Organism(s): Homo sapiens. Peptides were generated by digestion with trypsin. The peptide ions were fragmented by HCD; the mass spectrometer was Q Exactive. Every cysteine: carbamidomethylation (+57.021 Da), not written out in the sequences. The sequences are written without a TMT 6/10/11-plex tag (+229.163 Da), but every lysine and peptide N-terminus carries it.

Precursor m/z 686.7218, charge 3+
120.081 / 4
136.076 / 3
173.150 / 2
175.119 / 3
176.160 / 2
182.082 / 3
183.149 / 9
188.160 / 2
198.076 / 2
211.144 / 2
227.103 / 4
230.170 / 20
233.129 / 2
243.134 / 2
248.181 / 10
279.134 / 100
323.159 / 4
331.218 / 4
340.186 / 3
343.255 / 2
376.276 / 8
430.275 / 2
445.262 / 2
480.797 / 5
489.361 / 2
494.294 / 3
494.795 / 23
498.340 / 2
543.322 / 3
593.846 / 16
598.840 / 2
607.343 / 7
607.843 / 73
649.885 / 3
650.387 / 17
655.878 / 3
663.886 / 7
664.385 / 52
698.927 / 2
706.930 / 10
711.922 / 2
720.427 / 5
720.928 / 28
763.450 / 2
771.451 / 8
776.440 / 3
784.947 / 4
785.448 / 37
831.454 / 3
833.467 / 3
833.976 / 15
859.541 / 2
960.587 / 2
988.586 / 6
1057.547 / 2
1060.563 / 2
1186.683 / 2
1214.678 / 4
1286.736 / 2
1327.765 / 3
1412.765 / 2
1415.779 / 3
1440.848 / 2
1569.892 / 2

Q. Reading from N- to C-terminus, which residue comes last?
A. Tyrosine (Y).

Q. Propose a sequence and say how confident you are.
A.
- TNGKEPELLEPIPY (prob. 0.99)

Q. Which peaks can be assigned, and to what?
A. 279.134 = y2, 607.843 = b7²⁺, 664.385 = b8²⁺, 785.448 = b10²⁺, 720.928 = b9²⁺, 494.795 = b5²⁺, 230.170 = cleaved tag, 833.976 = b11²⁺, 183.149 = internal PI-CO, 988.586 = b5, 227.103 = internal EP, 331.218 = b1, 1214.678 = b7, 340.186 = internal PEL, 136.076 = imm. Y, 1327.765 = b8, 543.322 = b6²⁺, 182.082 = y1, 776.440 = b10-H2O²⁺, 655.878 = b8-NH3²⁺, 859.541 = b4, 598.840 = b7-H2O²⁺, 430.275 = b4²⁺, 1569.892 = b10, 243.134 = internal EL, 960.587 = a5, 711.922 = b9-H2O²⁺, 211.144 = internal PI, 1186.683 = a7, 1440.848 = b9, 445.262 = b2

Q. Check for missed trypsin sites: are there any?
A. The number of missed sites is 1: after K4.